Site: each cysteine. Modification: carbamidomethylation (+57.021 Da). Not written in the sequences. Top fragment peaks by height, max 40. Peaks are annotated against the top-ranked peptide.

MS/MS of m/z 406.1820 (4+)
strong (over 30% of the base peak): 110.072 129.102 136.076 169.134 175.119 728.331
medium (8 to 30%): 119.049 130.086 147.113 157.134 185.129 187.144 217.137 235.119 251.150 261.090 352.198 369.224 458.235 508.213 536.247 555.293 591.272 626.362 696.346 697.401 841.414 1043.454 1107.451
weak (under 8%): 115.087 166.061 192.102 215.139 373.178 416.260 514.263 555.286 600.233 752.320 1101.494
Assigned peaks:
  175.119 y1
  600.233 y4
  1107.451 y9
  536.247 y4-64
  752.320 y6-64
  1043.454 y9-64
  352.198 int(TLH)
  508.213 int(PGHTD)
  110.072 imm. H
  136.076 imm. Y
Peptide candidates: {"YTLHPGHTDYM[Oxidation]DR": 0.90}
Modified residues: oxidation on M11
Mass error: -0.1 ppm
Explained intensity: 40%
Cleavages seen: 3 of 12
Stretches of unproven order: Y1-H4, P5-D9, Y10-D12

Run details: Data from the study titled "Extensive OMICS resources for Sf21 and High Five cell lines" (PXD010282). Organisms in this study: Spodoptera frugiperda and Trichoplusia ni. Experimental condition: strain: Sf21; material: cells; extract: tryptic peptides, high pH reversed-phase prefractionated; method: MaxQuant Andromeda peak list, HCD FTMS. Enzyme: trypsin. Peaks come from MaxQuant's processed lists, in which most multiply charged fragments are given as 1+.